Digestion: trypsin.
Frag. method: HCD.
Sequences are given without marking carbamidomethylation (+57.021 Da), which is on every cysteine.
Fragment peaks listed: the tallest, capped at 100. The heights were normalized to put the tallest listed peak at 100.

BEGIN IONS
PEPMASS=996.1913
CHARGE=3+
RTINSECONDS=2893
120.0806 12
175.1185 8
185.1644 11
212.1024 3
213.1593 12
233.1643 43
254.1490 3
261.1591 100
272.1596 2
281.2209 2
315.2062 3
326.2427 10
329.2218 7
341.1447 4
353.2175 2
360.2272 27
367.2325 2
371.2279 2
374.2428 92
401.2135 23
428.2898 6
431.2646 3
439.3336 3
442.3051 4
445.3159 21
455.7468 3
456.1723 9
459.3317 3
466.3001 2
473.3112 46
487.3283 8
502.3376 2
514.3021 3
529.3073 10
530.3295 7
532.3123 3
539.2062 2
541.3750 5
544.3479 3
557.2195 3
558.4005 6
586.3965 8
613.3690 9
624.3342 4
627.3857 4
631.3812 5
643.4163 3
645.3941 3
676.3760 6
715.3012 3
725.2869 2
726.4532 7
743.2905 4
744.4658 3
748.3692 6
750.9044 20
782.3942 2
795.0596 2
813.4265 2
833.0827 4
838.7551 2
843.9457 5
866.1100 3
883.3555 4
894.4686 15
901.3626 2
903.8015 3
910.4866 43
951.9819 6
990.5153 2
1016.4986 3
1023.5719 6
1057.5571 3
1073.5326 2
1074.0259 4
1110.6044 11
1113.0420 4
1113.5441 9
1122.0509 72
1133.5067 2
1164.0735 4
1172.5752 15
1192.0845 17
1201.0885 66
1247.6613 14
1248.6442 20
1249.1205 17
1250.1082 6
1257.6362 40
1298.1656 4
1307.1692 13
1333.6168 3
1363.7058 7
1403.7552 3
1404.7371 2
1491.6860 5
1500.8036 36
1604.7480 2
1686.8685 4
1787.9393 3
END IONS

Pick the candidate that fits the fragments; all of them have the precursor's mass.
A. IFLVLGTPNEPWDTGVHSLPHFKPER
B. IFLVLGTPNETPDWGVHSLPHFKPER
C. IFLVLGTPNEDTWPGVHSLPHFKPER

C
Matching the b and y ions to the spectrum gives 27 for A, 27 for B and 32 for C.

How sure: high
Peak annotations: 120.0806: imm. F, 175.1185: y1, 185.1644: internal LV-CO, 212.1024: internal PN, 213.1593: internal LV, 233.1643: a2, 254.1490: internal PGV, 261.1591: b2, 272.1596: internal LGT, 326.2427: internal LVL, 341.1447: internal PNE, 360.2272: internal FLV, 371.2279: internal VLGT, 374.2428: b3, 401.2135: y3, 445.3159: a4, 455.7468: y7²⁺, 456.1723: internal PNED, 473.3112: b4, 529.3073: y4, 557.2195: internal PNEDT, 558.4005: a5, 586.3965: b5, 624.3342: y10²⁺, 643.4163: b6, 676.3760: y5, 726.4532: b7-H2O, 744.4658: b7, 750.9044: y13²⁺, 843.9457: y14²⁺, 894.4686: y15²⁺, 910.4866: y7, 951.9819: y16²⁺, 990.5153: precursor-NH3³⁺, 1016.4986: y17²⁺, 1023.5719: y8, 1073.5326: y18²⁺, 1074.0259: y18²⁺+i, 1110.6044: y9, 1113.0420: y19-H2O²⁺, 1113.5441: y19-NH3²⁺, 1122.0509: y19²⁺, 1172.5752: y20²⁺, 1192.0845: y21-H2O²⁺, 1201.0885: y21²⁺, 1247.6613: y10, 1249.1205: y22-NH3²⁺, 1257.6362: y22²⁺, 1298.1656: y23-H2O²⁺, 1307.1692: y23²⁺, 1363.7058: y24²⁺, 1403.7552: y12, 1500.8036: y13, 1686.8685: y14, 1787.9393: y15